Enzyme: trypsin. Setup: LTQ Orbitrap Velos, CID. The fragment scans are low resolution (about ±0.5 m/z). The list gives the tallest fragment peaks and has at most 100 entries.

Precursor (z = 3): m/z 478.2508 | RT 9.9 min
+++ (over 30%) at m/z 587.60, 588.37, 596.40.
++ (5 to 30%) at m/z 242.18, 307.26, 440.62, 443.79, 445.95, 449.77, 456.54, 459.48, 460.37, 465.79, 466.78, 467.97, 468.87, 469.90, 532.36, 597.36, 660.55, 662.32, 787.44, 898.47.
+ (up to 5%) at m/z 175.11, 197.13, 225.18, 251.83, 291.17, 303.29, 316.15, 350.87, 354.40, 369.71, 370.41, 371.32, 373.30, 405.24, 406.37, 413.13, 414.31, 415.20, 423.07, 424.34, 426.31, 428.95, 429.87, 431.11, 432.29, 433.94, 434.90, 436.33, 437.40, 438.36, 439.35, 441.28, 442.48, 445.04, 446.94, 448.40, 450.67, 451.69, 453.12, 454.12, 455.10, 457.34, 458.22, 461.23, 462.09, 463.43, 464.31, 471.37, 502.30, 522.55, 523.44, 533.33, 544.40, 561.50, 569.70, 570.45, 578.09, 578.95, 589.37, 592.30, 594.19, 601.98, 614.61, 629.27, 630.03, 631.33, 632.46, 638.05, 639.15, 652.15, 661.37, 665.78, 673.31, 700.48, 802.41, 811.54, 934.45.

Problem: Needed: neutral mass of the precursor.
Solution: 1431.731 Da, from (m/z − 1.00728) × 3.

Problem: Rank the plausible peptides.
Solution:
1) IKQESSEEAQKR	99%

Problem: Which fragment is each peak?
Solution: [(242.18, "b2"), (424.34, "y7^2"), (440.62, "y11^3"), (467.97, "y8^2"), (502.30, "y4"), (532.36, "y9^2"), (596.40, "y10^2"), (631.33, "y5"), (632.46, "y5+i"), (660.55, "y11^2"), (802.41, "b7")]

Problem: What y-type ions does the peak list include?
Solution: y4, y5, y7, y8, y9, y10 and y11.

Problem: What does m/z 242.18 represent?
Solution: What appears at m/z 242.18 is b2, namely the first 2 residues (IK), charge 1+.

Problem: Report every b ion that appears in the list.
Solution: b2 and b7.

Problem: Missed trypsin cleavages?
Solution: 2, located after K2 and K11.